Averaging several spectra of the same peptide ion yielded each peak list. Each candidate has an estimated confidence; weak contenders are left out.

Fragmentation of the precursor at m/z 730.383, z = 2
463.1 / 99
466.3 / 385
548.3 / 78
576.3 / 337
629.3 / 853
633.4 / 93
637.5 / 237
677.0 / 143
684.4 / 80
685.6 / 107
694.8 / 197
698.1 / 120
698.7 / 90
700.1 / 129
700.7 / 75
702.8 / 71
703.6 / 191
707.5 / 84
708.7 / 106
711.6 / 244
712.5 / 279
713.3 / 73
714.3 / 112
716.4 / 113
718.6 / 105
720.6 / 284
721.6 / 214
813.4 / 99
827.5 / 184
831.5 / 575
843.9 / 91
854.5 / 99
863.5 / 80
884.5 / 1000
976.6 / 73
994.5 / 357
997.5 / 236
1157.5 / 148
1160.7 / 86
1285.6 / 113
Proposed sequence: ADIYIGVVYYQR
Match probability: 0.99
Modifications: none
Theoretical neutral mass: 1458.7507 Da
Explained intensity: 65%
Bonds covered: 10 of 11
Order not fixed by the main ion series: none
What each peak is:
884.5  y7
629.3  y4
831.5  b8
466.3  y3
994.5  b9
576.3  b5
637.5  y10 2+
997.5  y8
694.8  y11 2+
827.5  y6
1157.5  b10
1285.6  b11
714.3  b7-H2O
813.4  b8-H2O
463.1  b4
633.4  b6
1160.7  y9
548.3  a5
976.6  b9-H2O

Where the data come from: The sample under study is from Schizosaccharomyces pombe. Fragmentation | CID. Expect fragment mass errors of up to 0.5 m/z.